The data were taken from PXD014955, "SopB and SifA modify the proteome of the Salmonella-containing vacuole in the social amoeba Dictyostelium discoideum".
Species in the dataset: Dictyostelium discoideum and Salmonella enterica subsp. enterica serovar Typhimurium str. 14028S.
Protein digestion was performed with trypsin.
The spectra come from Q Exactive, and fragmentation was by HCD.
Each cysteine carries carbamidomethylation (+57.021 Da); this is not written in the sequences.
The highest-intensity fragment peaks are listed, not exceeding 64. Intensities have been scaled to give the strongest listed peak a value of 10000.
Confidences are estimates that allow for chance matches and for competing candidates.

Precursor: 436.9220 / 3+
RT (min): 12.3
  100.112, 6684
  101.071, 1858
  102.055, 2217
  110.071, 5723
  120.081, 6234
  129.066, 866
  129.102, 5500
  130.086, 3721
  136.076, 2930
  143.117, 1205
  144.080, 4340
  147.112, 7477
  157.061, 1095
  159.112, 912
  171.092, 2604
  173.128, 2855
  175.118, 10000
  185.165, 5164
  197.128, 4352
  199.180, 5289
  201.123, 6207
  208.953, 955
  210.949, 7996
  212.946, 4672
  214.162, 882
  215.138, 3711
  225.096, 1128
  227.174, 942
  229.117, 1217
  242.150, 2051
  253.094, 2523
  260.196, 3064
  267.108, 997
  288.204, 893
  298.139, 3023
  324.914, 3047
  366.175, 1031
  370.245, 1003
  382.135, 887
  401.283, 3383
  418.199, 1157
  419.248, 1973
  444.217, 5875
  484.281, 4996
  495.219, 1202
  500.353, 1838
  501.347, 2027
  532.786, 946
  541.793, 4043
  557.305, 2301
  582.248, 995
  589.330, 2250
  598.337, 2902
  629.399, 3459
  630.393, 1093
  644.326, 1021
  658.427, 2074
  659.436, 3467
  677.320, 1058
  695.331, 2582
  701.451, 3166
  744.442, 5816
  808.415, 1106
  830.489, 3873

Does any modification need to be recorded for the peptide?
No, none to report.

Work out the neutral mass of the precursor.
1307.744 Da [(m/z − 1.00728) × 3].

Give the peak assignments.
147.112: y1, 260.196: y2, 701.451: y6, 830.489: y7, 484.281: y8++, 541.793: y9++, 598.337: y10++, 227.174: b2, 695.331: b6, 808.415: b7, 129.102: y1-H2O, 130.086: y1-NH3, 370.245: y3-H2O, 532.786: y9-H2O++, 589.330: y10-H2O++, 677.320: b6-H2O, 199.180: a2, 366.175: internal-LDH, 382.135: internal-DHE, 495.219: internal-LDHE, 101.071: Q immonium, 102.055: E immonium, 110.071: H immonium

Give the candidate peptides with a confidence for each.
ILDHESLIQIK (confidence 99%)